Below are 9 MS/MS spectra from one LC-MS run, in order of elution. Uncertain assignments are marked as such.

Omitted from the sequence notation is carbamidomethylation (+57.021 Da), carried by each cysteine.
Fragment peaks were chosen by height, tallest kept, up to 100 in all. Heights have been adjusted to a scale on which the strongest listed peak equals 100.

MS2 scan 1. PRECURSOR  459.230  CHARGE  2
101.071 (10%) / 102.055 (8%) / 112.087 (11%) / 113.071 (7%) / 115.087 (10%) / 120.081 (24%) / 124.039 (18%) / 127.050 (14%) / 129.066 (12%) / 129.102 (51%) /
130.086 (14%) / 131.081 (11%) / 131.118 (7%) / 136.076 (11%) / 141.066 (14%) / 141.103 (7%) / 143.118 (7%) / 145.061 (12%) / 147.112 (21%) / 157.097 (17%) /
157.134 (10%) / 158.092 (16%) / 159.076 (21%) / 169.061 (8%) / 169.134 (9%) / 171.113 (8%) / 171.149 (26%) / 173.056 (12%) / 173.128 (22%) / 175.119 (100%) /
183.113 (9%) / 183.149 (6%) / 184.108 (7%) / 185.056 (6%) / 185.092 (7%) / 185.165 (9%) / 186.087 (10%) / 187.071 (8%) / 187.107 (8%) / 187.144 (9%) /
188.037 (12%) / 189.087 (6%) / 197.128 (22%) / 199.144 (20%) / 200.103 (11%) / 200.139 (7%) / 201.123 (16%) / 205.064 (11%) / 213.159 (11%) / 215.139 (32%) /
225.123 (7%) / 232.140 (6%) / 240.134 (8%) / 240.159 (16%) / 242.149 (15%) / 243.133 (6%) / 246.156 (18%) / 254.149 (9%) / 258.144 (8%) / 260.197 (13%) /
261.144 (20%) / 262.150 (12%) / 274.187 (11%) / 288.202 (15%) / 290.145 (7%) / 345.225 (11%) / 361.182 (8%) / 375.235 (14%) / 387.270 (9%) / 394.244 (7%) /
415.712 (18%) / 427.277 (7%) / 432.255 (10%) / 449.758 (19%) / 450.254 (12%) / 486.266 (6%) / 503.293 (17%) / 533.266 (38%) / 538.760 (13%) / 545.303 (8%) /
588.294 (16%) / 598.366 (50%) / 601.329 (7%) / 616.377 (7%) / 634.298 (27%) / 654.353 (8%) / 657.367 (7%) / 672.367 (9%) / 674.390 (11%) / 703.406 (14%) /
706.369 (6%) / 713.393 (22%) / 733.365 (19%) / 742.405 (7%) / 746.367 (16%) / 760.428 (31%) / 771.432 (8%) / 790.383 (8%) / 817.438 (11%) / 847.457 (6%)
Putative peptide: no reliable match

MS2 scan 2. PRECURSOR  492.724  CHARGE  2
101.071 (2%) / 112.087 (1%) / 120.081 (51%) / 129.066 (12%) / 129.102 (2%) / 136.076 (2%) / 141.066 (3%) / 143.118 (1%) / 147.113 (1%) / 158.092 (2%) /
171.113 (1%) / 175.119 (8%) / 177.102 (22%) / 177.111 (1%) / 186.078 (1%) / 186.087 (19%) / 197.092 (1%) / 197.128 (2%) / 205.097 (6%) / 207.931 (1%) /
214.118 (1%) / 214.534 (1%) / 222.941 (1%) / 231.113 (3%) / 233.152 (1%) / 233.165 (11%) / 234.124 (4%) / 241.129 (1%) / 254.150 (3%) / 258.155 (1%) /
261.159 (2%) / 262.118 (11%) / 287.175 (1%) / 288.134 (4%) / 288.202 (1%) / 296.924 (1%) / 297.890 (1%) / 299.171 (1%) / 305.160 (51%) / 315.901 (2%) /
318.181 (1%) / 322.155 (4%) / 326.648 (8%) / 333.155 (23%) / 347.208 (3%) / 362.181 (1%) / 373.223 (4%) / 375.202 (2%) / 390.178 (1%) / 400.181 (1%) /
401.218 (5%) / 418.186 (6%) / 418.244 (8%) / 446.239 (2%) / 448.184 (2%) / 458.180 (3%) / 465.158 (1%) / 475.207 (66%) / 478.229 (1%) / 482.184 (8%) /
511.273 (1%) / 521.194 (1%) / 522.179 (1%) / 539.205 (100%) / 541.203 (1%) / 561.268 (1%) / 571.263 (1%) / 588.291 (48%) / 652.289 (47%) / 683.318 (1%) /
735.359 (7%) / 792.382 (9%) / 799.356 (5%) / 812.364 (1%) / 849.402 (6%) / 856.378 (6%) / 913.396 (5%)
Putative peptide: AGGFMAGMSR
Confidence in the match: 0.60
Peak identities: 305.160 -> a4+; 120.081 -> Imm-F; 652.289 -> y6+; 333.155 -> b4+; 186.087 -> b3+; 129.066 -> b2+; 262.118 -> int. GGF; 175.119 -> y1+; 326.648 -> y6++; 856.378 -> y8+; 799.356 -> y7+; 913.396 -> y9+; 101.071 -> a2+; 158.092 -> a3+; 400.181 -> y7++; 112.087 -> Imm-R-NH3

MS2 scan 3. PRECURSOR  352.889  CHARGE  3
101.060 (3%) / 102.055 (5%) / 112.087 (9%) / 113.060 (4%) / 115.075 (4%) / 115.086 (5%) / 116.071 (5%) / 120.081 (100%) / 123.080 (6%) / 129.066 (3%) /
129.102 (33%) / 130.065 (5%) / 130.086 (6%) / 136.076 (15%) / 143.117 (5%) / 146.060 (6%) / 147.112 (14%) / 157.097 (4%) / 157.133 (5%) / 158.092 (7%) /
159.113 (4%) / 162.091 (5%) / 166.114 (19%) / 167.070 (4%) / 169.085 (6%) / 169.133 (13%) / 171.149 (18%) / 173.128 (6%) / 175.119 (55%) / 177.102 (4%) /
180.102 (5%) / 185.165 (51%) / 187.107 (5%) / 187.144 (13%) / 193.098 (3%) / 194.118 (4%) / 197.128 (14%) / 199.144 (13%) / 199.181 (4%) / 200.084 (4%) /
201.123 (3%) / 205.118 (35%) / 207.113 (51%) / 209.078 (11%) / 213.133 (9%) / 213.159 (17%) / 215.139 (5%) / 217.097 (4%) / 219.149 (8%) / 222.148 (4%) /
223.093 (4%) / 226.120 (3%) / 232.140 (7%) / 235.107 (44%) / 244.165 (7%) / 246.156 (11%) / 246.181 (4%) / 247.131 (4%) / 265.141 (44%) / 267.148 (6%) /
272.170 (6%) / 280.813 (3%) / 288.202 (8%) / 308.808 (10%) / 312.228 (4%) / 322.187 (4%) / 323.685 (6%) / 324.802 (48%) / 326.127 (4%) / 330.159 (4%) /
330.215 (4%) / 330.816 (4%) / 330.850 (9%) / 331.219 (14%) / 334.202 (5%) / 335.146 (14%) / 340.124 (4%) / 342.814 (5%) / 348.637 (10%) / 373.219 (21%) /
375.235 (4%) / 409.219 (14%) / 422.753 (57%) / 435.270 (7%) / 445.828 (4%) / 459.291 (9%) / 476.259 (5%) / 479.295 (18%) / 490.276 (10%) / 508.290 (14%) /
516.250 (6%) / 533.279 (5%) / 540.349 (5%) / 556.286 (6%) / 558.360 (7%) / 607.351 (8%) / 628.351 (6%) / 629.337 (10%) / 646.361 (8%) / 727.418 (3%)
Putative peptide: VIVVISDRR
Confidence in the match: 0.98
Monoisotopic mass: 1055.6451 Da; Order taken from the database: S6-D7
Peak identities: 422.753 -> y7++; 175.119 -> y1+; 185.165 -> a2+; 373.219 -> y6++; 166.114 -> y2++; 479.295 -> y8++; 213.159 -> b2+; 331.219 -> y2+; 629.337 -> y5-NH3+; 112.087 -> Imm-R-NH3; 646.361 -> y5+; 158.092 -> y1-NH3+; 516.250 -> y4-NH3+; 323.685 -> y5++; 628.351 -> y5-H2O+; 533.279 -> y4+; 312.228 -> b3+; 727.418 -> y6-H2O+

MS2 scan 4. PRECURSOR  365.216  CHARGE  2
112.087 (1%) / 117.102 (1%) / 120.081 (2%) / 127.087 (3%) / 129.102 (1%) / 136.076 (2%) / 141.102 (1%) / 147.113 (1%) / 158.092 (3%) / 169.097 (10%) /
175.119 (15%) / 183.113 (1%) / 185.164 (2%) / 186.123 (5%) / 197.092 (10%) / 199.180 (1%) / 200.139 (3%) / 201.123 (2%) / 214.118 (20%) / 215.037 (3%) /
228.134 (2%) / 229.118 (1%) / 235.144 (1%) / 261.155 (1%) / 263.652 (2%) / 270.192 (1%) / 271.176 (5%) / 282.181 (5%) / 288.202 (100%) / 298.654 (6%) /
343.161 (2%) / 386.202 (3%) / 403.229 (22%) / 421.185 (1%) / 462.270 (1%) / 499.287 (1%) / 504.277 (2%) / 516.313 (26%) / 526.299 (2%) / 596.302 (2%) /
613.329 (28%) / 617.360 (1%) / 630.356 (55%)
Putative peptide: unassigned

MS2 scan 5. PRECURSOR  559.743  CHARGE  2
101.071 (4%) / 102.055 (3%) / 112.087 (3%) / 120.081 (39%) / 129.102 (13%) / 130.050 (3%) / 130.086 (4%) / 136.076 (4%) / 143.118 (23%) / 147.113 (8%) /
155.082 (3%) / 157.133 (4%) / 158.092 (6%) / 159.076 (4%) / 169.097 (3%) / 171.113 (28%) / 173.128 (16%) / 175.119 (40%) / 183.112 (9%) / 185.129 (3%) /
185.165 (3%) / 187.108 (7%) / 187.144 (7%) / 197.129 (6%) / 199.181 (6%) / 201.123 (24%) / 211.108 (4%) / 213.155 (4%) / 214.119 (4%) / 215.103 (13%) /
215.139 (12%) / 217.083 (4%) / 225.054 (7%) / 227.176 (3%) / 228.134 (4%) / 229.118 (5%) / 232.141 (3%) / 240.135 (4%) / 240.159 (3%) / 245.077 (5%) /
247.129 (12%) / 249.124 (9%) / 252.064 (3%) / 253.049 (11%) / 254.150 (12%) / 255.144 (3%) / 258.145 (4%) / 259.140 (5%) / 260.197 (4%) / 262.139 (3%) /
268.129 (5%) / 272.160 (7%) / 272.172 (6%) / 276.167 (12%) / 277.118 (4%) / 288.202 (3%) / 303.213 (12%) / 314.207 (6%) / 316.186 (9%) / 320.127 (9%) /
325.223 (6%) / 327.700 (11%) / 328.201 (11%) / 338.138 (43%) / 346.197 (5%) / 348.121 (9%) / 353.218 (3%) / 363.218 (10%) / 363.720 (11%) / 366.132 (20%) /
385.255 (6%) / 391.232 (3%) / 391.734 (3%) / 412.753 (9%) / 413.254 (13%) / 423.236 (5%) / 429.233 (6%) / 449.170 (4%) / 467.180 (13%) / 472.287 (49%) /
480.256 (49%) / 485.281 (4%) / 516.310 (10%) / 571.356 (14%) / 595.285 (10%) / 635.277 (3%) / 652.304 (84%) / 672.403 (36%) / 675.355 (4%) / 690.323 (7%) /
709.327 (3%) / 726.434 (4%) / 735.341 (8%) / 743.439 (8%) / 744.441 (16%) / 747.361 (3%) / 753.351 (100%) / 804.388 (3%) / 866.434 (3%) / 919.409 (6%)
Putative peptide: no confident match

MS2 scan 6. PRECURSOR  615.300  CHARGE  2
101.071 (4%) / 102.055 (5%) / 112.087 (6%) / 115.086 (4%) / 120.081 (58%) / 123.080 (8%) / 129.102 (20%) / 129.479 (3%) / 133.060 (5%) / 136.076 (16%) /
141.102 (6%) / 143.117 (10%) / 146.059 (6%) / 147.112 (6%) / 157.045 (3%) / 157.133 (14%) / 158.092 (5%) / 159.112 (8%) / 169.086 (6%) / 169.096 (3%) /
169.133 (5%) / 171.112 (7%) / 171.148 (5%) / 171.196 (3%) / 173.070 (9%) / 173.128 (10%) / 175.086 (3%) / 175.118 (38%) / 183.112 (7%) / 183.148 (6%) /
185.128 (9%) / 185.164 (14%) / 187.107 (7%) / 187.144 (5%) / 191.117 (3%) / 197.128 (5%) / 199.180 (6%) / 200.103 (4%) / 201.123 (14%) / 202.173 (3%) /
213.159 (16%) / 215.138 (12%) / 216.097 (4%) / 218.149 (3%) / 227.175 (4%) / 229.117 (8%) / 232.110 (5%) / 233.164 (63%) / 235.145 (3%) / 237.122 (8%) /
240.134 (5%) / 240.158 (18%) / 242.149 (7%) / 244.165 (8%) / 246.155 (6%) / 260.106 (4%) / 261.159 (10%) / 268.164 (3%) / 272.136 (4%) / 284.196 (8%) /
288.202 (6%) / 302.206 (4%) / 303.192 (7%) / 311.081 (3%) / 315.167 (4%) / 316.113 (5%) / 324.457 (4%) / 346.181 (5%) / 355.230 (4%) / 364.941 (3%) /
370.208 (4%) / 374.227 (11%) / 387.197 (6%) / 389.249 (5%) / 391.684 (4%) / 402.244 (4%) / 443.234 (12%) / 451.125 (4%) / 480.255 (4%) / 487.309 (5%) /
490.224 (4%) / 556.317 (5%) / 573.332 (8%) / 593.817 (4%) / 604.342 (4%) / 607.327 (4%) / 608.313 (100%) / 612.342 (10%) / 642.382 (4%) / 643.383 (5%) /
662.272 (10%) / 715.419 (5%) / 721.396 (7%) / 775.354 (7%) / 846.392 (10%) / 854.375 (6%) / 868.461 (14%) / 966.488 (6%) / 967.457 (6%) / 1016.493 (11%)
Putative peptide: not identified

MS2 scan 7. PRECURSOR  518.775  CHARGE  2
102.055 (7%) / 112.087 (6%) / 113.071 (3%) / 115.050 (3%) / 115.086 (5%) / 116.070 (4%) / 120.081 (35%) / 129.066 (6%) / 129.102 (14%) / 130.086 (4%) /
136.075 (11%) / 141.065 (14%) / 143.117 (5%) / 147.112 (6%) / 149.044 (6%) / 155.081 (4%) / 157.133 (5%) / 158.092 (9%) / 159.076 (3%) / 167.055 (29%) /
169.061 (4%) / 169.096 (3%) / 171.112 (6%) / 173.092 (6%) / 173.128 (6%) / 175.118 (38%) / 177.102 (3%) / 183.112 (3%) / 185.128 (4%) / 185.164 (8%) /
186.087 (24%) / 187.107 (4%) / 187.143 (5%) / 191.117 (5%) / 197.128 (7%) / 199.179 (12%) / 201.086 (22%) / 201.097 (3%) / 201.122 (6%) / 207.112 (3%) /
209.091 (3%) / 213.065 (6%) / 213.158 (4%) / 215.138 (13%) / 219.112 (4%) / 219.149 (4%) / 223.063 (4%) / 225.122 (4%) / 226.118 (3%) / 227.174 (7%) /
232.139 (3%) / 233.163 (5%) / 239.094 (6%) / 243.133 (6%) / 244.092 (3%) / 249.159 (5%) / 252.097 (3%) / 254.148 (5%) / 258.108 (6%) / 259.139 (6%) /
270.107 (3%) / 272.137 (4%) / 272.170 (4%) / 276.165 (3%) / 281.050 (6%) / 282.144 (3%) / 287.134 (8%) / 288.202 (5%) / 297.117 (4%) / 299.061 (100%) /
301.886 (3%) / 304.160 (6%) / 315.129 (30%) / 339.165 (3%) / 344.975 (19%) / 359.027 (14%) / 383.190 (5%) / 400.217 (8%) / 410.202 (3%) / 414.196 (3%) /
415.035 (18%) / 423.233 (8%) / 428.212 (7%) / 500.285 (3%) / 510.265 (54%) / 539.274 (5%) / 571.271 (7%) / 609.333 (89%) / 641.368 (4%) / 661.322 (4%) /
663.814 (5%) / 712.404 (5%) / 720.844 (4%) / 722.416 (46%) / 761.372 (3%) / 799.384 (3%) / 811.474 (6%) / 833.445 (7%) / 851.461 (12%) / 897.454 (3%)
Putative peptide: unknown

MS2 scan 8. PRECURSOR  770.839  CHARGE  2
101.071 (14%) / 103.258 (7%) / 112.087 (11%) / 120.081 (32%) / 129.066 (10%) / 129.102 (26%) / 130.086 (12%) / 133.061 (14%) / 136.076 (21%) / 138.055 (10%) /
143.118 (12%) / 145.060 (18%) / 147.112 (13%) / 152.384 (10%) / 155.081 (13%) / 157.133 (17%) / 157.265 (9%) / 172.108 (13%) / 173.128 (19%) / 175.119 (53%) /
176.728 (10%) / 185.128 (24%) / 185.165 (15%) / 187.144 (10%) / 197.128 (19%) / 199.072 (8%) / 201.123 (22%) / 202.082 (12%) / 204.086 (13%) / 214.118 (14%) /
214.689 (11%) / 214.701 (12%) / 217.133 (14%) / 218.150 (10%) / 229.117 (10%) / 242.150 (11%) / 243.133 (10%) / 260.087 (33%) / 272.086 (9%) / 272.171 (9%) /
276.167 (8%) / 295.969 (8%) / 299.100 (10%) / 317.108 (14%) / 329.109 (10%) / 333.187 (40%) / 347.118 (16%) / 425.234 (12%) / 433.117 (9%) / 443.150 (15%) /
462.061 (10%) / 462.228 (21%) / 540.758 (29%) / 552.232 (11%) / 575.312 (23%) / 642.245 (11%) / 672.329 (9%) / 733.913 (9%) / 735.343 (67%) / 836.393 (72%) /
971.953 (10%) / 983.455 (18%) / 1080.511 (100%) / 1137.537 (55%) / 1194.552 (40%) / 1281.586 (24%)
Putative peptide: unknown

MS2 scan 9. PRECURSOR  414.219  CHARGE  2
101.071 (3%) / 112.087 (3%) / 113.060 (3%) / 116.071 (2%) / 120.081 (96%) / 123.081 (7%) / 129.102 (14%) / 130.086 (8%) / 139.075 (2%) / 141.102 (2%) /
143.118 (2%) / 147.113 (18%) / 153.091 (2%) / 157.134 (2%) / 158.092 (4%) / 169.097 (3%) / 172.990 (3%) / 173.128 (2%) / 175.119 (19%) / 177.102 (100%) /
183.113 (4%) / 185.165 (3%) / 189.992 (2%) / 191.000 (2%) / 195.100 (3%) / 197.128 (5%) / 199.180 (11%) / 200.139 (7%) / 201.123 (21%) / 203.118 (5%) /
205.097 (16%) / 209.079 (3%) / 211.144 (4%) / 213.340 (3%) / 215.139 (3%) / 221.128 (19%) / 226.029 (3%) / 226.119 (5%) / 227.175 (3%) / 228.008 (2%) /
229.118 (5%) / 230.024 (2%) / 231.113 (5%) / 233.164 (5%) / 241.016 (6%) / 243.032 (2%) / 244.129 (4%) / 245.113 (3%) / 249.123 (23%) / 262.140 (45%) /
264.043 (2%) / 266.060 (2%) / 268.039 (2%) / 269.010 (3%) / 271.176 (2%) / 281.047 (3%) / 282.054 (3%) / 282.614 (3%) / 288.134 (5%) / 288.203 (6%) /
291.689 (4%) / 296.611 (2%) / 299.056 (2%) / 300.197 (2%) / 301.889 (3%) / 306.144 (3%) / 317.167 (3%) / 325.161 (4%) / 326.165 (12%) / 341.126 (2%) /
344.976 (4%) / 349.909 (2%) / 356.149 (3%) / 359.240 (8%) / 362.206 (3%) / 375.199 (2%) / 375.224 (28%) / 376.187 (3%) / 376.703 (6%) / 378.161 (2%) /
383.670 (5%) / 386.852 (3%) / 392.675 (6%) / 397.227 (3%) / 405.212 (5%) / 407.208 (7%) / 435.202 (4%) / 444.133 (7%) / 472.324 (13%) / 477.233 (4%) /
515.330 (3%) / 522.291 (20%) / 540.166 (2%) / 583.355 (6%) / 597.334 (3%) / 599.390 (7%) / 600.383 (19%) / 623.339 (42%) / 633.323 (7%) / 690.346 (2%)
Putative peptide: GFTFIDK
Confidence in the match: 0.70
Peak identities: 177.102 -> a2+; 120.081 -> Imm-F; 262.140 -> y2+; 623.339 -> y5+; 375.224 -> y3+; 249.123 -> int. FT; 201.123 -> int. ID-CO; 522.291 -> y4+; 221.128 -> int. FT-CO; 147.113 -> y1+; 205.097 -> b2+; 129.102 -> y1-H2O+; 130.086 -> y1-NH3+; 376.703 -> y6-H2O++; 229.118 -> int. ID; 405.212 -> p-H2O++; 231.113 -> int. FT-H2O; 288.134 -> b3-H2O+; 477.233 -> int. TFID; 244.129 -> y2-H2O+; 435.202 -> b4-H2O+; 376.187 -> int. FID; 306.144 -> b3+; 362.206 -> int. TFI; 245.113 -> y2-NH3+

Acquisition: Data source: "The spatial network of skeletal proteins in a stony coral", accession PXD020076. Species of origin: Stylophora pistillata. Recorded for this sample: material: skeleton (cleaned skeletal powder); treatment: BS3 cross-linking; extract: EDTA-insoluble skeletal organic matrix. The enzyme used for digestion was trypsin. Source instrument: Q Exactive HF.